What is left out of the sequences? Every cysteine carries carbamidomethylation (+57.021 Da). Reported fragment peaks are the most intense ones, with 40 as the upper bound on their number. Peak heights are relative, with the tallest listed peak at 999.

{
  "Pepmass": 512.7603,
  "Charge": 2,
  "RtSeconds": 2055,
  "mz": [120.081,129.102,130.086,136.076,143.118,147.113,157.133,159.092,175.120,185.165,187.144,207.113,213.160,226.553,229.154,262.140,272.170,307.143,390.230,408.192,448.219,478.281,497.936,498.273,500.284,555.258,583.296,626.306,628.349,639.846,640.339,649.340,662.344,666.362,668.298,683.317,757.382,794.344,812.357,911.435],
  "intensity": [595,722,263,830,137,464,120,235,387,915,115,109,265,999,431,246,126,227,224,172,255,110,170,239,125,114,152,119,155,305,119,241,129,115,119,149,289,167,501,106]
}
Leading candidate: IVEGAFTCK
Probability correct: 0.99
Modified residues: only the fixed ones; Explained intensity: 42%; Backbone bonds with an ion: 8 of 8; Measured neutral mass: 1023.506 Da; Specificity: one end was not made by the enzyme; Order taken from the database: none
Ions assigned: imm F (120.08); y_1-18 (129.10); y_1-17 (130.09); y_1 (147.11); a_2 (185.17); b_2 (213.16); y_2 (307.14); y_3 (408.19); y_4 (555.26); y_5 (626.31); y_6 (683.32); y_7-18 (794.34); y_7 (812.36); y_8 (911.44)

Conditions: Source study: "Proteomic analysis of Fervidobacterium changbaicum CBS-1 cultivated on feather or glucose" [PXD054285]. The sample was taken from Fervidobacterium changbaicum. The proteins underwent trypsin digestion. Acquisition instrument: Orbitrap Exploris 480.